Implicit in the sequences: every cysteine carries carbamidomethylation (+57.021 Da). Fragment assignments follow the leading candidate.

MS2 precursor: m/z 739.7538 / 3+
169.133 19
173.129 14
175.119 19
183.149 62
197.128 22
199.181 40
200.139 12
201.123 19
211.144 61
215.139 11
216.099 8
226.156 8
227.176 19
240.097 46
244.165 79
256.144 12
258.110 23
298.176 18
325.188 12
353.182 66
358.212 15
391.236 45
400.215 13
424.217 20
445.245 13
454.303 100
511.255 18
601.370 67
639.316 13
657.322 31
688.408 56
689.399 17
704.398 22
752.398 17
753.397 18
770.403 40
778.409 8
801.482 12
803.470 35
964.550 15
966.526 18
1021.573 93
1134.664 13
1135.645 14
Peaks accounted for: 244.17 (y2+); 391.24 (y3+); 601.37 (y5+); 688.41 (y6+); 801.48 (y7+); 964.55 (y8+); 1021.57 (y9+); 1134.66 (y10+); 258.11 (b2+); 657.32 (b6+); 770.40 (b7+); 226.16 (y2-H2O+); 240.10 (b2-H2O+); 353.18 (b3-H2O+); 424.22 (b4-H2O+); 511.26 (b5-H2O+); 639.32 (b6-H2O+); 752.40 (b7-H2O+); 966.53 (b9-H2O+); 173.13 (int(TV-CO)); 183.15 (int(PL-CO)); 197.13 (int(LT-H2O)); 199.18 (int(IL-CO)); 201.12 (int(TV)); 211.14 (int(PL)); 215.14 (int(LT)); 216.10 (int(SQ)); 227.18 (int(IL)); 298.18 (int(LSP)); 358.21 (int(PLF)); 445.25 (int(SPLF))
Shortlist:
* EQLASQILTVLGYLSPLFPK (99%)
Chemical formula: C105H169N23O29
Theoretical neutral mass: 2216.2457 Da
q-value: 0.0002
Order taken from the database: E1-Q2, L3-Q6, L8-V10, P16-L17, P19-K20

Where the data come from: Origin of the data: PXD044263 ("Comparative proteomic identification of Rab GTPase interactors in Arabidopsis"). The sample analysed here came from Arabidopsis thaliana. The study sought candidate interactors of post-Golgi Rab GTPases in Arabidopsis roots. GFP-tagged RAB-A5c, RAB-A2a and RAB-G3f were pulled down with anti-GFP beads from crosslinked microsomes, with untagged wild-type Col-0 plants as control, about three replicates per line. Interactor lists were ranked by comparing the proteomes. Sample conditions: strain: Col-0; material: roots; treatment: naphthyl acetic acid; dose: 5 µM; time: 3 days after treatment (17 days growth); medium: 0.3x Murashige and Skoog, 1% sucrose, liquid; extract: anti-GFP co-immunoprecipitation of crosslinked microsomes. Digestion was done with trypsin. Data acquired on Q Exactive.